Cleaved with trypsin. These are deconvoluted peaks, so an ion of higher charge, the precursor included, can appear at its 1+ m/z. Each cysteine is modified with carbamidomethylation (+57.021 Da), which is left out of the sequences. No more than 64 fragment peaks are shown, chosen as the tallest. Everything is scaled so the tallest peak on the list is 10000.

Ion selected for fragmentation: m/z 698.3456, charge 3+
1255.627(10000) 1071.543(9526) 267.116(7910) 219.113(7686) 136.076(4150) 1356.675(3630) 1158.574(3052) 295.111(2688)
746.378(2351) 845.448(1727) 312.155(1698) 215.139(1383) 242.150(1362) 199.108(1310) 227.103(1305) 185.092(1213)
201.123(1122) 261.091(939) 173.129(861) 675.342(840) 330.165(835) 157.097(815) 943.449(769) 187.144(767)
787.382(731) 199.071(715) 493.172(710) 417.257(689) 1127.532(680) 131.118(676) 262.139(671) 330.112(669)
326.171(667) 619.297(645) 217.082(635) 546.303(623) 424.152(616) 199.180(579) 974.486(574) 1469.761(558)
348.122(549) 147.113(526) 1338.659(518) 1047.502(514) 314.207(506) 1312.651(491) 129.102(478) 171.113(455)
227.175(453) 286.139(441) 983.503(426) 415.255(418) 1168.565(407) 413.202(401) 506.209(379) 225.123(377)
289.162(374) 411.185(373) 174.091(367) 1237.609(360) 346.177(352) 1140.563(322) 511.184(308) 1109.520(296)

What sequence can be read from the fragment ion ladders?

The precursor has m/z 698.3456 and charge 3+, which gives a neutral mass of 2092.015 Da.

y ions: C-terminus first, starting mass water plus a proton (19.018):
y1 147.113: +128.095 = K
y3 417.257: +270.144 = a gap that fits N + R (order open)
y4 546.303: +129.046 = E
y5 675.342: +129.039 = E
y6 746.378: +71.036 = A
y7 845.448: +99.070 = V
y8 974.486: +129.038 = E
y9 1071.543: +97.057 = P
y10 1158.574: +87.031 = S
y11 1255.627: +97.053 = P
y12 1356.675: +101.048 = T
y13 1469.761: +113.086 = L/I
From the final y ion to the whole peptide (MH+): 623.26 = an unassigned stretch

With a proton (1.007) as the starting point, the b ladder from the N-terminus reads:
b2 295.111: +294.104 = a gap that fits F + M(+15.99), or M + Y (order open)
b3 424.152: +129.041 = E
b4 511.184: +87.032 = S

Joining the ladders at b 511.184 and y 1469.761: 113.08 = L/I

Together the steps give (294.104 Da)ESLLTPSPEVAEE(270.144 Da)K, with each open stretch written as its mass. Each L may be isoleucine.

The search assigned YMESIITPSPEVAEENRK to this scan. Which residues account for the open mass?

The gap of 294.104 is YM, calculated 294.104.
The gap of 270.144 is NR, calculated 270.144.
Calculated mass 2092.015 Da; observed 2092.015 Da.

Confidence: 99%
Annotated peaks: y1-H2O = 129.10, Y immonium = 136.08, y1 = 147.11, int(PS-CO) = 157.10, int(VA) = 171.11, int(SI-CO) = 173.13, int(PS) = 185.09, int(IT-CO) = 187.14, int(ES-H2O) = 199.07, int(TP) = 199.11, int(II-CO) = 199.18, int(SI) = 201.12, int(IT) = 215.14, int(ES) = 217.08, int(PE) = 227.10, int(II) = 227.18, int(ME) = 261.09, a2 = 267.12, int(TPS) = 286.14, b2 = 295.11, int(ESI-H2O) = 312.16, int(SII) = 314.21, int(PEV) = 326.17, int(MES-H2O) = 330.11, int(ESI) = 330.17, int(MES) = 348.12, int(PSPE) = 411.19, int(SPEV) = 413.20, int(SIIT) = 415.26, y3 = 417.26, b3 = 424.15, b4-H2O = 493.17, b4 = 511.18, y4 = 546.30, y5 = 675.34, y6 = 746.38, y7 = 845.45, y8 = 974.49, y9 = 1071.54, y10-H2O = 1140.56, y10 = 1158.57, y11-H2O = 1237.61, y11 = 1255.63, y12-H2O = 1338.66, y12 = 1356.68, y13 = 1469.76